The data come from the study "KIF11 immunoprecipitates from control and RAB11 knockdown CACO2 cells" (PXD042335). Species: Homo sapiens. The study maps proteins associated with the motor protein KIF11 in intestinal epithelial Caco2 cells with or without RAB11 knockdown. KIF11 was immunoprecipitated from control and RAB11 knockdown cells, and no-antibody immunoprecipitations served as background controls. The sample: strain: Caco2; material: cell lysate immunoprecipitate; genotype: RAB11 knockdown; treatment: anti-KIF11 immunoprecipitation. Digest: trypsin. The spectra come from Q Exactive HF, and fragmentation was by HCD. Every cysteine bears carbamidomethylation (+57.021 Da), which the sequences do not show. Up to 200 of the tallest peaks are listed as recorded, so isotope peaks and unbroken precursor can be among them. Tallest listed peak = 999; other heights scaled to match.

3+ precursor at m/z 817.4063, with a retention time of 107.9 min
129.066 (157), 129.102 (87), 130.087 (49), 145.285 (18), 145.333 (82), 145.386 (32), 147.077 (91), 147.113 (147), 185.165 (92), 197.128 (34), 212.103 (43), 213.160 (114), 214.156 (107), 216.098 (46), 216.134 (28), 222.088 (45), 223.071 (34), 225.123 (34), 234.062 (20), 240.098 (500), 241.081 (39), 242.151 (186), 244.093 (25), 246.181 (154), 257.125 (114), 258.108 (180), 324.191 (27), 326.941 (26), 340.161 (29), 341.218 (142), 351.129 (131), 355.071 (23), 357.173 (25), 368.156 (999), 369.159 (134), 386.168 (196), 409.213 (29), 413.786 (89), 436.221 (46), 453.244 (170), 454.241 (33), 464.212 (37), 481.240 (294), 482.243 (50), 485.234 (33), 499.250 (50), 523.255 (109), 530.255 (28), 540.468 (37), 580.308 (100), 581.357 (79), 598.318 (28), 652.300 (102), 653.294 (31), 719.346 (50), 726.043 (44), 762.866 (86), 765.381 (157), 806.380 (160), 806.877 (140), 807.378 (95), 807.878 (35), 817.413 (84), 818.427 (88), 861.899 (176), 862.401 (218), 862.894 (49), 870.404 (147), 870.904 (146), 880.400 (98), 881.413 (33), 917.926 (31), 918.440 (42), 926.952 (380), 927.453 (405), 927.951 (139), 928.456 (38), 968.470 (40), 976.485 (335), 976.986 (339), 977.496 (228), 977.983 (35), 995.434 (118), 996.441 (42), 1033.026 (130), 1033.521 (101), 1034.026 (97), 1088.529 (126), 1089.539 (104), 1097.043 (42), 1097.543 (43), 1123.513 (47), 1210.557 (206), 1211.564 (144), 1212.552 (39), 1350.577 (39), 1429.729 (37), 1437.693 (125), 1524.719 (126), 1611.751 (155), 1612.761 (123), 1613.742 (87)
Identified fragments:
b3-H2O: 368.16
b2-H2O: 240.10
y17++ isotope: 927.45
y17++: 926.95
y18++ isotope: 976.99
y18++: 976.49
b4-H2O: 481.24
y18++ 2nd isotope: 977.50
y7-H2O: 862.40
y10: 1210.56
b3: 386.17
int. QI: 242.15
b2: 258.11
y16-NH3++: 861.90
y15++: 806.38
y6: 765.38
y15: 1611.75
y2: 246.18
y1: 147.11
y16++: 870.40
y16++ isotope: 870.90
y10 isotope: 1211.56
int. QIV: 341.22
y15++ isotope: 806.88
y17++ 2nd isotope: 927.95
b3-H2O isotope: 369.16
y19++: 1033.03
y14: 1524.72
y13: 1437.69
y15 isotope: 1612.76
y8: 995.43
int. QQ: 257.13
int. IV: 213.16
y4: 523.26
int. QI-CO: 214.16
y5: 652.30
y19++ isotope: 1033.52
b5-H2O: 580.31
y7: 880.40
y19++ 2nd isotope: 1034.03
y15++ 2nd isotope: 807.38
int. IV-CO: 185.17
y1-H2O: 129.10
y14++: 762.87
y13++: 719.35
b4-H2O isotope: 482.24
b4: 499.25
y1-NH3: 130.09
int. QS: 216.10
y17-NH3++: 918.44
y8 isotope: 996.44
b2-NH3: 241.08
y17++ 3rd isotope: 928.46
y15++ 3rd isotope: 807.88
y3: 409.21
b5: 598.32
int. SK: 216.13
int. EN: 244.09
Suggested sequence: EQQIVIQSSGGLSKDDIENM[Dioxidation]VK
Reliability: 0.90
Modifications: dioxidation on M20
Formula: C101H172N28O40S
Cleavages seen: 17 of 21
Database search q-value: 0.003
From protein: Stress-70 protein, mitochondrial (HSPA9, P38646)
Location: 542-563
Species: Homo sapiens
Measured neutral mass: 2449.197 Da